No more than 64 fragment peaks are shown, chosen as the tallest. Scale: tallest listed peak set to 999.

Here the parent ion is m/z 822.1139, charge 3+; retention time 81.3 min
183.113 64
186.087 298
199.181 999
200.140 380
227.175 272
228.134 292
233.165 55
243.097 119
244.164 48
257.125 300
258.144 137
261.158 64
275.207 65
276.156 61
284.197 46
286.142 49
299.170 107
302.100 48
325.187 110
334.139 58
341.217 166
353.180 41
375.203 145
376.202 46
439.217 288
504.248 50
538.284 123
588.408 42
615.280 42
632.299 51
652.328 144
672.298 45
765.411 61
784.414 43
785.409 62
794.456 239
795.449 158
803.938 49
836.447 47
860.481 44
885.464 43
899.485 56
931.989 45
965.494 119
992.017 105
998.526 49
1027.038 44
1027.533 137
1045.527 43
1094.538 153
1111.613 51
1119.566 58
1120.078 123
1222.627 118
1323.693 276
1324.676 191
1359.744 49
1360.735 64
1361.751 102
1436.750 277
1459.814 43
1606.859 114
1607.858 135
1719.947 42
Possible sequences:
#1 LINAAFDLGIITKEEALNVYEK: confident, 99%
Mods: none; Calculated monoisotopic mass: 2463.3261 Da; Matched intensity: 67%; Bonds covered: 17 of 21; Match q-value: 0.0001; Protein: Uncharacterized protein (DPMN_158039, A0A9D4IPF3); Position in protein: 88-109; Protein's organism: Dreissena polymorpha; Neutral mass: 2463.320 Da; Order not shown by the fragments: A5-D7, G9-I10, E21-K22
Marked peaks:
* 186.09 = internal NA
* 199.18 = a2
* 200.14 = internal IN-CO
* 227.18 = b2
* 228.13 = internal IN
* 257.13 = internal NAA
* 258.14 = y2-H2O
* 276.16 = y2
* 284.20 = internal LGI
* 299.17 = internal INA
* 334.14 = internal AFD
* 341.22 = b3
* 439.22 = y3
* 538.28 = y4
* 652.33 = y5
* 765.41 = y6
* 784.41 = y21+++
* 803.94 = y14++
* 836.45 = y7
* 860.48 = y15++
* 965.49 = y8
* 1027.04 = y18++
* 1094.54 = y9
* 1119.57 = y20++
* 1222.63 = y10
* 1323.69 = y11
* 1436.75 = y12
* 1606.86 = y14
* 1607.86 = y14 isotope
* 1719.95 = y15

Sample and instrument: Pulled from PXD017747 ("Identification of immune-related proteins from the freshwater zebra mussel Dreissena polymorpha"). The sample analysed here came from Dreissena polymorpha. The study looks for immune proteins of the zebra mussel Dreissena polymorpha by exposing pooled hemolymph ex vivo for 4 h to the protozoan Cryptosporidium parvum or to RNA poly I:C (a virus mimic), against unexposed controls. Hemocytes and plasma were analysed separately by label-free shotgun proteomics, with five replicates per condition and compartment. The peptides come from proteins digested with trypsin. Mass spectrometer: Q Exactive HF.